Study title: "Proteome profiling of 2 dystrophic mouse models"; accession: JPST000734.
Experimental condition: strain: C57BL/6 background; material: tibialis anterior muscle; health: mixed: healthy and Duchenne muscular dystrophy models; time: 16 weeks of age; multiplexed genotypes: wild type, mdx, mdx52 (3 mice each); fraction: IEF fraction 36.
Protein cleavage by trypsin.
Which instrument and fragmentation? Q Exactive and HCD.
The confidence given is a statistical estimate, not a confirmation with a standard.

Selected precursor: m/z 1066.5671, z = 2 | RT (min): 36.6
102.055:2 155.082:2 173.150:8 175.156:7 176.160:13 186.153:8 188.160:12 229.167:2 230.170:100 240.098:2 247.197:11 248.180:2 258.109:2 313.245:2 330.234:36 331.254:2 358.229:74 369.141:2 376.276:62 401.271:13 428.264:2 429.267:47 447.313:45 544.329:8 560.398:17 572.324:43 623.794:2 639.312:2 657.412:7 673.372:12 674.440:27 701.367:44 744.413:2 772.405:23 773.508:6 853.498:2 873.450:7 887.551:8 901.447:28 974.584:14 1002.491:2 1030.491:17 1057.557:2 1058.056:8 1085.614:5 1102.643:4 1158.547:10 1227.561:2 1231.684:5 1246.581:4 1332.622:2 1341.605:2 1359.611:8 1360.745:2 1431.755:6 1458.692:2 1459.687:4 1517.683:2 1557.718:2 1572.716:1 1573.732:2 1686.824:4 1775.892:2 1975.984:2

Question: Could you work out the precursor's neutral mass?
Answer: That works out to 2131.120 Da: (m/z − 1.00728) × 2.

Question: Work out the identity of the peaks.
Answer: y_1 +K(+229.16) (376.276), y_2 +A (447.313), y_3 +L (560.398), y_4 +N (674.440), y_5 +V (773.508), y_6 +N (887.551), y_7 +S (974.584), y_8 +Q (1102.643), y_9 +E (1231.684), y_11 +AE (1431.755), b_1 +(+229.16)-Q (358.229), b_2 +A (429.267), b_3 +E(+14.02) (572.324), b_4 +E (701.367), b_5 +A (772.405), b_6 +E (901.447), b_7 +E (1030.491), b_8 +Q (1158.547), b_10 +SN (1359.611), b_11 +V (1458.692), y_4-17 (657.412), y_8-17 (1085.614), y_13-17 (1686.824), b_9-18 (1227.561), b_10-18 (1341.605), a_1 (330.234), a_2 (401.271), a_3 (544.329), a_4 (673.372), a_5 (744.413), a_6 (873.450), a_7 (1002.491), precursor-18(2+) (1057.557), precursor-17(2+) (1058.056), EQ-18 internal (240.098), EQ internal (258.109), E immonium (102.055), intact tag (230.170)

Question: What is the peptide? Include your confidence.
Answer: (+229.16)-QAE(+14.02)EAEEQSNVNLAK(+229.16)
Confidence in the match: probable, 90%
Also possible: none